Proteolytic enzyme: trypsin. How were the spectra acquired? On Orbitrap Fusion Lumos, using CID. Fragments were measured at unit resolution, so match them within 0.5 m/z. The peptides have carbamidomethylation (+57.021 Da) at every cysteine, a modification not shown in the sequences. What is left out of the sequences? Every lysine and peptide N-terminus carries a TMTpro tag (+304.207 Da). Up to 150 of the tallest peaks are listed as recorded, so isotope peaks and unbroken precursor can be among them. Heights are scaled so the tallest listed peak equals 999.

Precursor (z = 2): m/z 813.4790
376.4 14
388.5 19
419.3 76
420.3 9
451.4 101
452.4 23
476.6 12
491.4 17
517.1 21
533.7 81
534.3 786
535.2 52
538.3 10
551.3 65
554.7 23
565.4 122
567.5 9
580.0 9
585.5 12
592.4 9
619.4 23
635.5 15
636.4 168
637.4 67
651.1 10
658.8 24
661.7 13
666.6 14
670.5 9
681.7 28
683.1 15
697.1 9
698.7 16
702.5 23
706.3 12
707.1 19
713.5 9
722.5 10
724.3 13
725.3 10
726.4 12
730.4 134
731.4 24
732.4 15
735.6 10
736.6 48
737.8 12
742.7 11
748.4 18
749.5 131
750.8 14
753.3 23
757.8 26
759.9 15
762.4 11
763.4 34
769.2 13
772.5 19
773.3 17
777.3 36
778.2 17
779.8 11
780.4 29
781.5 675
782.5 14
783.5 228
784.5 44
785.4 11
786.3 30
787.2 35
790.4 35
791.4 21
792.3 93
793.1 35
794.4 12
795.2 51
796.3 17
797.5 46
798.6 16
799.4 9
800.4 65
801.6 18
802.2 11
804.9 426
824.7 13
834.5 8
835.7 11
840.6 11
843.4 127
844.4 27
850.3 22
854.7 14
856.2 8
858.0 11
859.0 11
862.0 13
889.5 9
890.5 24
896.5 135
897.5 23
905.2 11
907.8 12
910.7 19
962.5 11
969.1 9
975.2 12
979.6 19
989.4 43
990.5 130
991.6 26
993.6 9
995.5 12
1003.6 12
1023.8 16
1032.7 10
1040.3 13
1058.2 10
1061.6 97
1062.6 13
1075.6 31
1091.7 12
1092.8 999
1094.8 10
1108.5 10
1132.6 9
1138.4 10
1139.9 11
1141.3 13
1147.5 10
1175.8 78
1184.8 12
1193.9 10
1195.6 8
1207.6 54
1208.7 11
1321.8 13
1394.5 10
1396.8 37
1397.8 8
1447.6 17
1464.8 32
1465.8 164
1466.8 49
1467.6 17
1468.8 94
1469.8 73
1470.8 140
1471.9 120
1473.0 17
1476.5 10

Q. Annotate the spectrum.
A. 451.4: y1; 565.4: y2; 636.4: y3; 783.5: y4; 896.5: y5; 1092.8: y7; 419.3: b1; 534.3: b2; 730.4: b4; 843.4: b5; 990.5: b6; 1061.6: b7; 1175.8: b8; 619.4: y3-17; 1075.6: y7-17; 517.1: b2-17; 702.5: a4; 804.9: precursor-18^2; 420.3: b1 13C; 452.4: y1 13C; 535.2: b2 13C; 637.4: y3 13C; 731.4: b4 13C; 784.5: y4 13C; 844.4: b5 13C; 897.5: y5 13C; 991.6: b6 13C; 1062.6: b7 13C

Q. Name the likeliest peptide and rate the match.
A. NDPVLFANK (99%)